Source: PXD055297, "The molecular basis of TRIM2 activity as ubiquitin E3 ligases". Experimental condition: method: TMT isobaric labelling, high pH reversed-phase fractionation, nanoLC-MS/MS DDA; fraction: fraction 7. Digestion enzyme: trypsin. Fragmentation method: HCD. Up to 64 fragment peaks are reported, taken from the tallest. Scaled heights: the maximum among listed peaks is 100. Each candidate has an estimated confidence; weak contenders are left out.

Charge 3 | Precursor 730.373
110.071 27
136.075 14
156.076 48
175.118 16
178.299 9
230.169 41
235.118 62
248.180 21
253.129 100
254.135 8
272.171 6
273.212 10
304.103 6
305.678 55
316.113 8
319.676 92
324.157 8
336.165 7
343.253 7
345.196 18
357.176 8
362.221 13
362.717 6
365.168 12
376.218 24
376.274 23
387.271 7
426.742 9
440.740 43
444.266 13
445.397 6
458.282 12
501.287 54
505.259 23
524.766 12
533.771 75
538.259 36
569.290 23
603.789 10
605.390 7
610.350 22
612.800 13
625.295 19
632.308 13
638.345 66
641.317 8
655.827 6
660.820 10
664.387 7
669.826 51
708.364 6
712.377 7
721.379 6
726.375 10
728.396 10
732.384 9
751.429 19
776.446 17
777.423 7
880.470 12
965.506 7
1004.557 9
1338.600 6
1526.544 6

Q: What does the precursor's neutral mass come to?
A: 2188.097 Da = 3 × (m/z − 1.00728).

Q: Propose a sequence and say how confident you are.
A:
  [TMT6plex]-DVGHLEEGASGGLLSPSTPH | secure, 99%

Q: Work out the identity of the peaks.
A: imm. H (110.071), y1 (156.076), cleaved tag (230.169), y2-H2O (235.118), y2 (253.129), internal EEG (316.113), b4(2+) (319.676), y3-H2O (336.165), b1 (345.196), b5(2+) (376.218), b6(2+) (440.740), b2 (444.266), b3 (501.287), b7(2+) (505.259), b8-H2O(2+) (524.766), b8(2+) (533.771), y5 (538.259), b9(2+) (569.290), a4 (610.350), b10(2+) (612.800), y6 (625.295), b11-H2O(2+) (632.308), b4 (638.345), b11(2+) (641.317), b12-H2O(2+) (660.820), b12(2+) (669.826), b13(2+) (726.375), b5 (751.429), b6 (880.470), y10 (965.506)

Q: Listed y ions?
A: y1, y2, y5, y6 and y10.

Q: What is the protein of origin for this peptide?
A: 182 kDa tankyrase-1-binding protein (Tnks1bp1, P58871, Mus musculus), residues 1008 to 1027.

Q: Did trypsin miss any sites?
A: No site was missed.

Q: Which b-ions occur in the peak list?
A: b1, b2, b3, b4, b5, b6, b7, b8, b9, b10, b11, b12 and b13.